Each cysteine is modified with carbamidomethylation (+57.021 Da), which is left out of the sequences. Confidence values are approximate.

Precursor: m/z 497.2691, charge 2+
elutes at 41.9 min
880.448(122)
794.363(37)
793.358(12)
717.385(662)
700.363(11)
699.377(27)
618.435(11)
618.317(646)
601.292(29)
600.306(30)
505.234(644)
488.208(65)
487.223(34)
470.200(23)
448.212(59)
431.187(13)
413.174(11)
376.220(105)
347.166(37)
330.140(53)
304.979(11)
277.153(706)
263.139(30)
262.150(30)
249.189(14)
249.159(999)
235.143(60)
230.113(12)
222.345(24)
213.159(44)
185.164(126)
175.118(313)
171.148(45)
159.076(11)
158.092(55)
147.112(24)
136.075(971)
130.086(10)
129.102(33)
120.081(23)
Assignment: LYVIGTGDR - firm
Monoisotopic mass: 992.5291 Da
Mass error: -5.5 ppm
Matched intensity: 95%
Cleavages seen: 7 of 8
From protein: NudC domain-containing protein 1 (Nudcd1, Q6PIP5)
Residues: 135-143
Observed mass: 992.524 Da
Order taken from the database: G7-D8
What each peak is:
y1: 175.118
y3: 347.166
y4: 448.212
y5: 505.234
y6: 618.317
y7: 717.385
y8: 880.448
b2: 277.153
b3: 376.220
y1-NH3: 158.092
y3-NH3: 330.140
y4-NH3: 431.187
y5-H2O: 487.223
y5-NH3: 488.208
y6-H2O: 600.306
y6-NH3: 601.292
y7-H2O: 699.377
y7-NH3: 700.363
a2: 249.159
GT internal: 159.076
VI-CO internal: 185.164
VI internal: 213.159
YV-CO internal: 235.143
YV internal: 263.139
imm Y: 136.075

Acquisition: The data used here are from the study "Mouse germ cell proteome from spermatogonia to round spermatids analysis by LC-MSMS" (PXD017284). Organism(s): Mus musculus. Sample conditions: material: male germ cells; fraction: fraction 3. Cleavage enzyme: trypsin. Run on Q Exactive HF, fragmented with HCD.